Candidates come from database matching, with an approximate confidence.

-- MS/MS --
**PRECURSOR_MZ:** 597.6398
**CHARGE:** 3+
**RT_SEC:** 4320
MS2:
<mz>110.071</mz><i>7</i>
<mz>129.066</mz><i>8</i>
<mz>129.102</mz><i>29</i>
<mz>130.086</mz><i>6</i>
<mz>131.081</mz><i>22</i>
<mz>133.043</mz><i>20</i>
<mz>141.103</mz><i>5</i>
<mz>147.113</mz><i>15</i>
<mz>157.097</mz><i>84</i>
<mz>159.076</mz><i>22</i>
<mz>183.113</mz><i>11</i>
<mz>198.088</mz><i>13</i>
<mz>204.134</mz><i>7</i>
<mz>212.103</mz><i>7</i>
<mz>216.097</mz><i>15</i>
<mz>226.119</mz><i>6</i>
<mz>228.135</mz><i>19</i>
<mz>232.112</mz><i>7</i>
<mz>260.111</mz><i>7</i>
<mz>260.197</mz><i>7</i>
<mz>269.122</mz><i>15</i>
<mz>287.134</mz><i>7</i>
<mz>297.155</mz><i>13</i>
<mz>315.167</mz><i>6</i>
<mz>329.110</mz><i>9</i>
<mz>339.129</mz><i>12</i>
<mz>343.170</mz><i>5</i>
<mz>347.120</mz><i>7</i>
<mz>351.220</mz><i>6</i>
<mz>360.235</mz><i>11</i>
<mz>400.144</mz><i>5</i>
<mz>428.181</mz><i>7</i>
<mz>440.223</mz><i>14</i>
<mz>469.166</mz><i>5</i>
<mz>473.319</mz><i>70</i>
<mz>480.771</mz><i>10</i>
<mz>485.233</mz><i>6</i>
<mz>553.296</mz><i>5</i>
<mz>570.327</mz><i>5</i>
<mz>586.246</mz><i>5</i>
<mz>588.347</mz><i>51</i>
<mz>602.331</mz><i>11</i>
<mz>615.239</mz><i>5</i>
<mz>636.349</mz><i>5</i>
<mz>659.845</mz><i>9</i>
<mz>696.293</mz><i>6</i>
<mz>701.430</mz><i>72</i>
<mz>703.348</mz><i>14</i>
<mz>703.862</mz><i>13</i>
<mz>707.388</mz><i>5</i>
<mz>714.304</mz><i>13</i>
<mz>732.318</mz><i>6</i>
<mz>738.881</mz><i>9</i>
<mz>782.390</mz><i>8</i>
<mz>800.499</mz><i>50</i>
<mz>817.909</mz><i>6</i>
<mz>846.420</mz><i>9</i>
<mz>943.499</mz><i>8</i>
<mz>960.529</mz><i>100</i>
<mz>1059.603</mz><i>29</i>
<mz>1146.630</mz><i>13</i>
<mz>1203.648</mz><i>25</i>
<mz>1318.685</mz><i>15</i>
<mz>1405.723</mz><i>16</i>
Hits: not identified

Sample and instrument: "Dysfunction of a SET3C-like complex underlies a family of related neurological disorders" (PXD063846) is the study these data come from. Organism of origin: Mus musculus. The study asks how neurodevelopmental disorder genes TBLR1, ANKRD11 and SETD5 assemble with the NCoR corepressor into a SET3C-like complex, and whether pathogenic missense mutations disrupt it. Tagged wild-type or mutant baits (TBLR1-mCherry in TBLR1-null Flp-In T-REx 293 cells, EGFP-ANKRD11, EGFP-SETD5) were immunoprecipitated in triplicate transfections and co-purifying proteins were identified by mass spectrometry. Recorded for this sample: strain: Flp-In T-REx 293; material: cells; genotype: TBLR1 knockout; treatment: bait: wild-type TBLR1-mCherry. The digest was prepared with trypsin. For these spectra the fragmentation method was HCD.